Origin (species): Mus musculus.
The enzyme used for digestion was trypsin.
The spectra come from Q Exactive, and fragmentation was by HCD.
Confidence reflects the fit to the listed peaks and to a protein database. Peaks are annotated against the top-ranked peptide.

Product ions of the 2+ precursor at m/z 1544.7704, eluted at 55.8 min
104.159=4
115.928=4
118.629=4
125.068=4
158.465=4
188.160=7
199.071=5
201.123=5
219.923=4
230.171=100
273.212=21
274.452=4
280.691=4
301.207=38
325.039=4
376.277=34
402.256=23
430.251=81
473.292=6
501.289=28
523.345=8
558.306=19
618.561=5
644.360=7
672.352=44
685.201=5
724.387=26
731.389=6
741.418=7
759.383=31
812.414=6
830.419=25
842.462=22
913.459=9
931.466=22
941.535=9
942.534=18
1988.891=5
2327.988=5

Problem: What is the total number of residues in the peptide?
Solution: 24 amino acid residues.

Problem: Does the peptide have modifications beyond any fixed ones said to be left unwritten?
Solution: Yes, the peptide is modified: a TMT 6/10/11-plex tag on the N-terminus, carbamidomethylation on C11, dioxidation on W22 and a TMT 6/10/11-plex tag on K24.

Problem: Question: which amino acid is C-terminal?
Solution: Lysine, symbol K.

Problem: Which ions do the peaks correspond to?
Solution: [(230.171, "cleaved tag"), (430.251, "b2"), (672.352, "b5"), (301.207, "b1"), (376.277, "y1"), (759.383, "b6"), (501.289, "b3"), (724.387, "y3-17"), (830.419, "b7"), (402.256, "a2"), (842.462, "y4"), (931.466, "b8"), (273.212, "a1"), (558.306, "b4"), (941.535, "y5"), (913.459, "b8-18"), (523.345, "y2"), (644.360, "a5"), (741.418, "y3"), (473.292, "a3"), (731.389, "a6"), (812.414, "b7-18"), (201.123, "LS internal")]

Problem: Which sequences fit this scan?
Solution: [+229.1629]-AEAGNSATLSC[+57.0215]EVAQAQTEVTW[+31.9898]FK[+229.1629] (high)

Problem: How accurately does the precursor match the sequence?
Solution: Against the calculated m/z of 1544.7685, the error is +1.2 ppm.

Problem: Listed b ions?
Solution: b1, b2, b3, b4, b5, b6, b7 and b8.

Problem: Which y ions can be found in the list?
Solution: y1, y2, y3, y4 and y5.

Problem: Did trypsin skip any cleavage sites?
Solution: Missed sites: 0.